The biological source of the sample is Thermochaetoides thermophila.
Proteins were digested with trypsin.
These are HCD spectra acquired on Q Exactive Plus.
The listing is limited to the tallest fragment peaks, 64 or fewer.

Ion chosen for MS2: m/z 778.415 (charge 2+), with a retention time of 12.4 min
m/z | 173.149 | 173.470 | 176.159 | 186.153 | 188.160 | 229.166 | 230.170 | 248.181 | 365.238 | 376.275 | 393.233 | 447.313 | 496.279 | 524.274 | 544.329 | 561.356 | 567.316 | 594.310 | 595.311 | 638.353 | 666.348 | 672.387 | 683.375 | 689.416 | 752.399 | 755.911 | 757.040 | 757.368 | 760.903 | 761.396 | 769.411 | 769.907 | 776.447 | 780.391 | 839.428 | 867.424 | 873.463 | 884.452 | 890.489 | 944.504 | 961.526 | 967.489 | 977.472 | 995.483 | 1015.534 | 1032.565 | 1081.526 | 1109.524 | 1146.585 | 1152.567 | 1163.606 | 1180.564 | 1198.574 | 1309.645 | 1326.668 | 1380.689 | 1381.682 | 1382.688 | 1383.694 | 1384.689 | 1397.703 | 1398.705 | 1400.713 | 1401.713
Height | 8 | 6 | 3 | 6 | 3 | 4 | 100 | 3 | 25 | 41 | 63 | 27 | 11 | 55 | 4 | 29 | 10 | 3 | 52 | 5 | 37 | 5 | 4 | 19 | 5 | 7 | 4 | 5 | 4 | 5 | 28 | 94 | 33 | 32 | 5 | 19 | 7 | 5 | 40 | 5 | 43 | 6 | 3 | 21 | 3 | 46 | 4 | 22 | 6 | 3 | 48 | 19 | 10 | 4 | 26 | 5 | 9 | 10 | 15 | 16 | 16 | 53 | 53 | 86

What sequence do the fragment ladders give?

Precursor neutral mass is 1554.815 Da (m/z 778.415, charge state 2+).

y series, read from the C-terminus, beginning at water plus a proton (19.018):
y1 376.275: +357.257 = K(+229.16)
y2 447.313: +71.038 = A
y3 561.356: +114.043 = N
y4 689.416: +128.060 = Q
y5 776.447: +87.031 = S
y6 890.489: +114.042 = N
y7 961.526: +71.037 = A
y8 1032.565: +71.039 = A
y9 1163.606: +131.041 = M
Interval from the last y ion to the full peptide (MH+): 392.22 = Y with the terminal +229.16

b-ion series, N-terminus onward, starting at 1.007 (a proton):
b1 393.233: +392.226 = Y with the terminal +229.16
b2 524.274: +131.041 = M
b3 595.311: +71.037 = A
b4 666.348: +71.037 = A
b5 780.391: +114.043 = N
b6 867.424: +87.033 = S
b7 995.483: +128.059 = Q
b8 1109.524: +114.041 = N
b9 1180.564: +71.040 = A
Whole peptide (MH+, less water) minus the last b ion: 357.25 = K(+229.16)

(tmt)-YMAANSQNAK(tmt), calculated mass 1554.823 Da, is the peptide that was matched.

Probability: 99%
Peak identities:
  230.17 cleaved tag
  365.24 a1
  376.28 y1
  393.23 b1
  447.31 y2
  496.28 a2
  524.27 b2
  544.33 y3-NH3
  561.36 y3
  567.32 a3
  595.31 b3
  638.35 a4
  666.35 b4
  672.39 y4-NH3
  689.42 y4
  752.40 a5
  769.41 precursor-H2O(2+)
  769.91 precursor-NH3(2+)
  776.45 y5
  780.39 b5
  839.43 a6
  867.42 b6
  873.46 y6-NH3
  890.49 y6
  944.50 y7-NH3
  961.53 y7
  967.49 a7
  977.47 b7-H2O
  995.48 b7
  1015.53 y8-NH3
  1032.57 y8
  1081.53 a8
  1109.52 b8
  1146.59 y9-NH3
  1152.57 a9
  1163.61 y9
  1180.56 b9